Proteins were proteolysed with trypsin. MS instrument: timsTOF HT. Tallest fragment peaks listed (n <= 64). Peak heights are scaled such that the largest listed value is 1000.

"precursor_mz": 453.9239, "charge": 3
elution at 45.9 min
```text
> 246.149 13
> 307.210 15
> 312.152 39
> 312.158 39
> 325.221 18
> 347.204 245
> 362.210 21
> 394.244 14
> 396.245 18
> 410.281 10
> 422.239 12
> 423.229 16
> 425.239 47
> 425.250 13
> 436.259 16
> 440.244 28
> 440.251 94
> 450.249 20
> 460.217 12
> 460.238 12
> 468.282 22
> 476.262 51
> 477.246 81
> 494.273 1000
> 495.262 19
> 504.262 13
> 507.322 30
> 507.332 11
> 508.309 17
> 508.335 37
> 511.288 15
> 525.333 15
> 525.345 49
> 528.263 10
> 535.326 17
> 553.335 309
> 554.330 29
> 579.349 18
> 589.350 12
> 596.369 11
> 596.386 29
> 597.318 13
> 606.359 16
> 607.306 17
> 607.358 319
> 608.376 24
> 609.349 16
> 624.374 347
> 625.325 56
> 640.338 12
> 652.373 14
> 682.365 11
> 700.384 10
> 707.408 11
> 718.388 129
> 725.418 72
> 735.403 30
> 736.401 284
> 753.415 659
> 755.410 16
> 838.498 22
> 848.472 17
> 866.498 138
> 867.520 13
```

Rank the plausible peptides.
KPVDLAEIFTAR
Certainty: confident, 99%

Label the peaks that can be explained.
[(494.27, "y4"), (753.42, "b7"), (624.37, "b6"), (607.36, "y5"), (553.34, "b5"), (736.40, "y6"), (347.20, "y3"), (866.50, "b8"), (718.39, "y6-18"), (440.25, "b4"), (477.25, "y4-17"), (725.42, "a7"), (625.33, "internal PVDLAE"), (476.26, "y4-18"), (425.24, "b8-17(2+)"), (312.16, "internal PVD"), (735.40, "b7-18"), (362.21, "internal IFT"), (325.22, "b3"), (535.33, "b5-18"), (423.23, "b4-17"), (606.36, "b6-18"), (307.21, "b3-18"), (422.24, "b4-18"), (589.35, "y5-18")]